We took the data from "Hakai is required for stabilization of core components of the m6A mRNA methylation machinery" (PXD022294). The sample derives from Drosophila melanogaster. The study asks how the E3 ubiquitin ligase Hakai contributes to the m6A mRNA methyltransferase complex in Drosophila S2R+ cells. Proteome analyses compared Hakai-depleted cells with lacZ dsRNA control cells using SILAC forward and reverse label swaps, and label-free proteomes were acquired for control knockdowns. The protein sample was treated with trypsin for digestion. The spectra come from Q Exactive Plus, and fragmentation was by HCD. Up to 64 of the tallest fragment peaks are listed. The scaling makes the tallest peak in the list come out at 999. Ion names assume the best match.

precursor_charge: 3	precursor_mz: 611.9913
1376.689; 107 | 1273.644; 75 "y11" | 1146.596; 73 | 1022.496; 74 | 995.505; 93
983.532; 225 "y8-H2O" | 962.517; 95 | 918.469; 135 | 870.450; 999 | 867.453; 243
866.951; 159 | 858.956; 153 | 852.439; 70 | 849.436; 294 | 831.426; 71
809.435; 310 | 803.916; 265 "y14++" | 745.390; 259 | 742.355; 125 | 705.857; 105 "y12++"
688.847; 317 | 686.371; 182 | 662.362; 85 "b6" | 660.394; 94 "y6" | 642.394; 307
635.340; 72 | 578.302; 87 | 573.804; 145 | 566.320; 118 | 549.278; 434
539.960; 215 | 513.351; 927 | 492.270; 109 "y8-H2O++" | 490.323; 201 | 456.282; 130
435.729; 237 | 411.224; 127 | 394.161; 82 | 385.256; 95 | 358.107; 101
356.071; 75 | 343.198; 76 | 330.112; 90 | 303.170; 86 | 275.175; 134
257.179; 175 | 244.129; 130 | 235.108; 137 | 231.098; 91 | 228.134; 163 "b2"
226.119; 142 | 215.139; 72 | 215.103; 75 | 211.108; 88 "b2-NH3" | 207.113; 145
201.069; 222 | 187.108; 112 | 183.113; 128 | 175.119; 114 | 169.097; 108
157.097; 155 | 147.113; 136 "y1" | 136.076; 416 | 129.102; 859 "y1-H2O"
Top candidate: LNPVHTNGC[+125.0477]LTGLEIK
Estimated probability: 0.90
Not ruled out: nothing close
Theoretical neutral mass: 1832.9455 Da | Precursor error: +3.6 ppm | Cleavages seen: 6 of 15 | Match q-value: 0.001 | Order taken from the database: L1-N2, P3-V4, N7-L10, T11-I15